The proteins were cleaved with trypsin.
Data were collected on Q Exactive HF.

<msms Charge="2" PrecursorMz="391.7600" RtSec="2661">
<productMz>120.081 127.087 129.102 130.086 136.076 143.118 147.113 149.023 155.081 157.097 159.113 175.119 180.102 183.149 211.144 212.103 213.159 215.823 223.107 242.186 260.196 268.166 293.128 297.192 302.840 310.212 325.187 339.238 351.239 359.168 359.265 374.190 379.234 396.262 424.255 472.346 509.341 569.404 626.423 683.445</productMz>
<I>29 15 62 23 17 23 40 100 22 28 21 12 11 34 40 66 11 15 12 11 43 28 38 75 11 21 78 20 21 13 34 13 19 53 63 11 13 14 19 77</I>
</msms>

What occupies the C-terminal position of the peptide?
Residue: lysine (K).

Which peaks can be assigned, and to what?
y1 147.113, y2 260.196, y3 359.265, y4 472.346, y5 569.404, y6 626.423, y7 683.445, b2 157.097, b5 424.255, y1-NH3 130.086, y2-H2O 242.186, a2 129.102, a5 396.262, GGP internal 212.103, GPL internal 268.166, PLV internal 310.212, GGPL internal 325.187

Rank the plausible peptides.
{"VGGPLVLK": 0.99}